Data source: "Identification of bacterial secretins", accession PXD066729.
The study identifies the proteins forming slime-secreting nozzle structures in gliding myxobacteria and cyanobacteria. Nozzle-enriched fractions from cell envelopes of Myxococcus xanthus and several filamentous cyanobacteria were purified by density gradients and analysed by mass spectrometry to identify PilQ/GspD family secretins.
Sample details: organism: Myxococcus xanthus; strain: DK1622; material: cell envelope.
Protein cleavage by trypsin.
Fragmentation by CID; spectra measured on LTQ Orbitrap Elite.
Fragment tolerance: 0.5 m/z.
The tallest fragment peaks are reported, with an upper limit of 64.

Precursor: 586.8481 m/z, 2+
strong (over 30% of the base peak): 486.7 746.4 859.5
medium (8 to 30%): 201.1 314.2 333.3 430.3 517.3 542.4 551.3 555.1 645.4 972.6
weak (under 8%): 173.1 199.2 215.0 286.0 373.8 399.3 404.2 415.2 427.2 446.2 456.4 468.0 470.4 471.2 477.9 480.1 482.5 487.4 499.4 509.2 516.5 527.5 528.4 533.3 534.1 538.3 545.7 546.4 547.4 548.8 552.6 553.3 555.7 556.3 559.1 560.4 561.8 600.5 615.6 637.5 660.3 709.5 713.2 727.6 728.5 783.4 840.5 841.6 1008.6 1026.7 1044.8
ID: AELITKAIGEK
Chance of being right: 99%
Chemical formula: C52H93N13O17
Mass error: +0.3 ppm
Bonds covered: 9 of 10
Source protein: Protein transporter, outer bacterial membrane secretin (Secretin) family (MXAN_3106, Q1D7R4)
Position in protein: 205-215
Residues the ladder does not order: G9-E10
Peak annotations:
y3	333.3
y4	446.2
y5	517.3
y6	645.4
y7	746.4
y7++	373.8
y8	859.5
y8++	430.3
y9	972.6
y9++	486.7
y10++	551.3
b2	201.1
b3	314.2
b4	427.2
b5	528.4
b8	840.5
b10	1026.7
y10-H2O++	542.4
b7-H2O	709.5
b10-H2O	1008.6
a2	173.1
a4	399.3